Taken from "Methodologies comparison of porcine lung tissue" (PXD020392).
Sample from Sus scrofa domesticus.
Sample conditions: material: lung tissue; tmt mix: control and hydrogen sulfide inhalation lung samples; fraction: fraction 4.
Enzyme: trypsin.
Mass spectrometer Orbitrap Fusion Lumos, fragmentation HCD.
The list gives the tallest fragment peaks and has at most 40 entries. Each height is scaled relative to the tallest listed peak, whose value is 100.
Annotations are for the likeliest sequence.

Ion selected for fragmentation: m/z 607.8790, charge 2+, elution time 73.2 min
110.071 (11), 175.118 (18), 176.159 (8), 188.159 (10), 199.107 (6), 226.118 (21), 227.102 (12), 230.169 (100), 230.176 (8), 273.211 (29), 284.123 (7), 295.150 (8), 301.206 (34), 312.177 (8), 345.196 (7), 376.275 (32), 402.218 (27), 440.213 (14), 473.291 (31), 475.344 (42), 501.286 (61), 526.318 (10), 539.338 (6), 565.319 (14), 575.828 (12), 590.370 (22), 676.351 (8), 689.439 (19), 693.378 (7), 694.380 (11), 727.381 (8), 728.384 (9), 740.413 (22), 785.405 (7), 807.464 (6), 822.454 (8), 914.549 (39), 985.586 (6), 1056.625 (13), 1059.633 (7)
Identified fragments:
376.275 y1
475.344 y2
590.370 y3
689.439 y4
914.549 y6
301.206 b1
526.318 b3
740.413 b5
822.454 b6-NH3
273.211 a1
440.213 internal-PQVD
230.169 cleaved tag
Sequence: [+229.1629]-APQVDVK[+229.1629], firm
Modified residues: a TMT 6/10/11-plex tag on the N-terminus and a TMT 6/10/11-plex tag on K7
Elemental formula: C49[13C]8H97N11[15N]2O15
Calculated mass: 1213.7436 Da
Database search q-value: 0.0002
Species: Sus scrofa
Observed mass: 1213.743 Da
Order not fixed by the main ion series: P2-Q3
Apparently also in the isolation window: [+229.1629]-DGVPEGTQLQGPVHR (3+, m/z 606.99): y1 175.118, y2 312.177, b2 402.218, b3 501.286, y5 565.319, y6 693.378, b5 727.381